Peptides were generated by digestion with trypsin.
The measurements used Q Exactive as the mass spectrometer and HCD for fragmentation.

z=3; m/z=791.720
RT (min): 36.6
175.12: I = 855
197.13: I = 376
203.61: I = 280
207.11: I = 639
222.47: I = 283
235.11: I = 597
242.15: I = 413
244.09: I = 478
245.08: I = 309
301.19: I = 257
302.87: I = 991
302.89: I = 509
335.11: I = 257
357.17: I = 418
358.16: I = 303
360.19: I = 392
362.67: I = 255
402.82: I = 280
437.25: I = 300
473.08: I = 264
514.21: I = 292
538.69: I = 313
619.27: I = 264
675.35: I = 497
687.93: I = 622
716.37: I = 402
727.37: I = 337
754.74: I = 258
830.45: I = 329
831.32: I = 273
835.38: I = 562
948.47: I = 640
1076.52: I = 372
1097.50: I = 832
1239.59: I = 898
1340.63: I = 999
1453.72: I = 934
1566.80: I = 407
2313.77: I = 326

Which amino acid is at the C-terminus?
Arginine (R).

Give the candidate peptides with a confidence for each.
{"FSSDELQILTYQLC(+57.02)HTYVR": 0.99}

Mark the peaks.
  1340.63 y10
  1453.72 y11
  1239.59 y9
  175.12 y1
  948.47 y7
  207.11 a2
  235.11 b2
  835.38 y6
  675.35 y5
  242.15 int LQ
  1566.80 y12
  1076.52 y8
  727.37 y11(2+)
  245.08 int DE
  358.16 int DEL
  437.25 y3